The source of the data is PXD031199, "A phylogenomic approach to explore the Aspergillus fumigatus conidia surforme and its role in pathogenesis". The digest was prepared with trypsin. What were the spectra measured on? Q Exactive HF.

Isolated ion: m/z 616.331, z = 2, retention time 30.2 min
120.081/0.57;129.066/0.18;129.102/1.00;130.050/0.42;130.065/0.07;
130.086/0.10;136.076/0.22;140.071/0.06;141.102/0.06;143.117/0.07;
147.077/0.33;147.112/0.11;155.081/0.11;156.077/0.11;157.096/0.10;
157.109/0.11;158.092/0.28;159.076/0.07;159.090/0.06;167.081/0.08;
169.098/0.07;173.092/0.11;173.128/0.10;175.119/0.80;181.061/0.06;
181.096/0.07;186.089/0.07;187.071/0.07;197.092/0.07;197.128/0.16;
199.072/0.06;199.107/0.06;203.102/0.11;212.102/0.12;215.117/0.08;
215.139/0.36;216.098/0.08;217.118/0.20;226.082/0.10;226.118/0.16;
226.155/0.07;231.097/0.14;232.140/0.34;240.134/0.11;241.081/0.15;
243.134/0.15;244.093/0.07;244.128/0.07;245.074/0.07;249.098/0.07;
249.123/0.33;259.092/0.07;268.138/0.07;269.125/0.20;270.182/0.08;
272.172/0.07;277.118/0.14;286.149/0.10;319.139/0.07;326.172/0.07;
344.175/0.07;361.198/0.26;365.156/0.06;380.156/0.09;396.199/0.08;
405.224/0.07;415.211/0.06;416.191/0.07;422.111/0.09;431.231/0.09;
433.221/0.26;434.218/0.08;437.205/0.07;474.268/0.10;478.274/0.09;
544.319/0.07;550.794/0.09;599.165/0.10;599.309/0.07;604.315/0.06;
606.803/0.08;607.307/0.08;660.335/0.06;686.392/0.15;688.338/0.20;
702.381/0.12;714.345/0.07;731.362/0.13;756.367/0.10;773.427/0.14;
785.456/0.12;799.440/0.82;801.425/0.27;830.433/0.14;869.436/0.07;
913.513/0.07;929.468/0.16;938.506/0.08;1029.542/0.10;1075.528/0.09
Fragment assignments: y1 = 175.12, y3 = 431.23, y4 = 544.32, y6 = 702.38, y7 = 799.44, y8(2+) = 478.27, b2 = 277.12, b3 = 433.22, b6 = 688.34, b7 = 801.43, b8 = 929.47, y1-H2O = 157.11, y1-NH3 = 158.09, y2-NH3 = 286.15, y8-NH3 = 938.51, b3-H2O = 415.21, b3-NH3 = 416.19, a2 = 249.12, a3 = 405.22, a7 = 773.43, imm(F) = 120.08
Call: FERPSAIQQR
Assignment confidence: very strong, 99%
Chemical formula: C53H86N18O16; Calculated mass: 1230.6469 Da; Explained intensity: 33%; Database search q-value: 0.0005; Observed mass: 1230.647 Da; Cleavage: one end was not made by the enzyme; Order taken from the database: F1-E2, S5-A6